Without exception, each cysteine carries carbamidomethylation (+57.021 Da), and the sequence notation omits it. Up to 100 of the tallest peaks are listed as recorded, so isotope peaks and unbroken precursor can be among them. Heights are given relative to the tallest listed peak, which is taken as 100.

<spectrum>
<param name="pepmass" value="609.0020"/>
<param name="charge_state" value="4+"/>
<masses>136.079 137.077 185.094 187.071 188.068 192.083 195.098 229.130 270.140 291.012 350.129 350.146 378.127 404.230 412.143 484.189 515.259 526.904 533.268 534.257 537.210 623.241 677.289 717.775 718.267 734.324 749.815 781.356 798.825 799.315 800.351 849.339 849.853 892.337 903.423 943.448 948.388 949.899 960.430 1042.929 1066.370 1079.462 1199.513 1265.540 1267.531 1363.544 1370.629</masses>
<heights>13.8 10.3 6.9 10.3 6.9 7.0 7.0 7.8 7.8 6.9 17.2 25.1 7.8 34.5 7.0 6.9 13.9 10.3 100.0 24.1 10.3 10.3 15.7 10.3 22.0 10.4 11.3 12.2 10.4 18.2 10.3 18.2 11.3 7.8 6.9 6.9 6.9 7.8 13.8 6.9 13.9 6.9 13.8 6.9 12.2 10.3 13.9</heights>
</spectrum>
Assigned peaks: 404.23 y(4); 533.27 y(5); 677.29 y(13)²⁺; 798.83 y(15)²⁺; 849.34 y(16)²⁺; 187.07 b(2); 350.13 b(3); 623.24 b(6); 229.13 y(2)-NH3; 515.26 y(5)-H2O; 903.42 y(9)-H3PO4; 960.43 y(10)-H3PO4; 749.82 y(15)-H3PO4²⁺; 800.35 y(16)-H3PO4²⁺; 948.39 b(9)-H2O; 892.34 b(17)-H2O²⁺; 136.08 imm(Y)
Putative IDs: {"ADYADSLTENGTHGS[+79.9663]DSVESAAR": "toss-up, 50%", "ADYADSLTENGTHGSDS[+79.9663]VESAAR": "long shot, 35%"}
Too few site-determining ions to place the modification firmly.
Neutral mass: 2431.979 Da

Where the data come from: The sample originates from Escherichia coli. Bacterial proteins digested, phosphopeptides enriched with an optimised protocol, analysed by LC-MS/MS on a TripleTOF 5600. Sample conditions: extract: phosphopeptide enrichment. The proteins were cleaved with trypsin. The instrument was TripleTOF 5600.